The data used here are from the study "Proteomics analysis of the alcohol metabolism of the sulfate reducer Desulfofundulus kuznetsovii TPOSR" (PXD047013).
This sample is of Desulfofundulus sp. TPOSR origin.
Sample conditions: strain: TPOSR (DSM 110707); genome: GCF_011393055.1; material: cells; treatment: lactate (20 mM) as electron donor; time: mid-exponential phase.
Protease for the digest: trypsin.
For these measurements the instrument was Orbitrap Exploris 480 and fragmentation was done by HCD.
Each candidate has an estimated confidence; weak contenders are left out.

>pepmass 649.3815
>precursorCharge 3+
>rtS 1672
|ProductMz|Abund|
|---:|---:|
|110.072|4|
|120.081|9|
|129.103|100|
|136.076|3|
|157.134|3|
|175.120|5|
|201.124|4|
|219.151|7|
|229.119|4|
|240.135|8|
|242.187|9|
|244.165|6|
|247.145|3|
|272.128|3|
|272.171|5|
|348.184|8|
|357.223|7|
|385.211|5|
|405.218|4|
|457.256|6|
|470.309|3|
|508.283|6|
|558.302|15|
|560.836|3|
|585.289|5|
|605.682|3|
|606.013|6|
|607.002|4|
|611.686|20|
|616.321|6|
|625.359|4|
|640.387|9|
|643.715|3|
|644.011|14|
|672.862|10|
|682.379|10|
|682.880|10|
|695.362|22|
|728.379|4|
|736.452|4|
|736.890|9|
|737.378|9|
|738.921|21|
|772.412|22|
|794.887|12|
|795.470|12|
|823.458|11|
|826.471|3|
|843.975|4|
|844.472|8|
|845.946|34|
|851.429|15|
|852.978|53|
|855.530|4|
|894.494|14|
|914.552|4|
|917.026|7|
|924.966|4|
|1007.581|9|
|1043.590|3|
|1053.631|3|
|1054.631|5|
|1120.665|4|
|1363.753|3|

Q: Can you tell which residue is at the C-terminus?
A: Arginine, symbol R.

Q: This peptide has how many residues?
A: The peptide has 17 residues.

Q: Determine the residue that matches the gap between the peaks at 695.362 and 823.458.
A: Taking the difference yields 128.096, in agreement with lysine (K), residue mass 128.095.

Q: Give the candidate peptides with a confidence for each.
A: IKDILNELLAKHTGQPR, 99%

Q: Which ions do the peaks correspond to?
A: 110.072 imm. H, 175.120 y1, 242.187 b2, 272.171 y2, 348.184 y6²⁺, 457.256 y4, 558.302 y5, 560.836 y10²⁺, 611.686 y16³⁺, 625.359 y11²⁺, 682.379 y12²⁺, 682.880 y12²⁺+i, 695.362 y6, 738.921 y13²⁺, 795.470 y14²⁺, 823.458 y7, 826.471 b7, 843.975 y15-H2O²⁺, 844.472 y15-NH3²⁺, 852.978 y15²⁺, 894.494 y8, 917.026 y16²⁺, 1007.581 y9, 1120.665 y10, 1363.753 y12